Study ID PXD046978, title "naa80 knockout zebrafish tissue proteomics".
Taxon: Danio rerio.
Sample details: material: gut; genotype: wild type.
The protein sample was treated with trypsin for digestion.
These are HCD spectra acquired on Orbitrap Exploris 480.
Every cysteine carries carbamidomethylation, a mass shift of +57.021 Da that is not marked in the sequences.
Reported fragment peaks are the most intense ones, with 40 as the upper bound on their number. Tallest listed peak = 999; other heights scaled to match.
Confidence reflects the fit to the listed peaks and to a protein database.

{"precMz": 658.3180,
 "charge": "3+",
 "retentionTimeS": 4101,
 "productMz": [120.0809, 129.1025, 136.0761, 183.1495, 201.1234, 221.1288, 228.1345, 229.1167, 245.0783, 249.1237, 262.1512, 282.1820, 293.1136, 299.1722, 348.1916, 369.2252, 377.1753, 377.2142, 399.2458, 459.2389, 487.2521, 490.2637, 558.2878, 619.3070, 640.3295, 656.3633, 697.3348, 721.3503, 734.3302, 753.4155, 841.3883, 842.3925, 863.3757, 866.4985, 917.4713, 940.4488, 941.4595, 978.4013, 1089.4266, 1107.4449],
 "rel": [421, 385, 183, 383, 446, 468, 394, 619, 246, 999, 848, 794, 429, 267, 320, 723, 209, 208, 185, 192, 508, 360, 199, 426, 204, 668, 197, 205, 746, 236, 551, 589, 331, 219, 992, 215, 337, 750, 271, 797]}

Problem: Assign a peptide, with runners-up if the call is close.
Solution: LKDLGEPIEDEDELDSR
How sure: 0.99
Close rivals: none in contention

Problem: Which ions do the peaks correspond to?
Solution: y2 (262.1512); y3 (377.1753); y4 (490.2637); y5 (619.3070); y6 (734.3302); y7 (863.3757); y8 (978.4013); y9 (1107.4449); b6 (656.3633); b7 (753.4155); b7 2+ (377.2142); b8 (866.4985); y9-H2O (1089.4266)

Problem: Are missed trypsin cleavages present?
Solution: 1 in total, after K2.

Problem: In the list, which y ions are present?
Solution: y2, y3, y4, y5, y6, y7, y8 and y9.

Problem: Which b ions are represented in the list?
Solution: b6, b7 and b8.

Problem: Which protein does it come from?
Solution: General vesicular transport factor p115 (uso1, Q7ZW40), residues 923 to 939.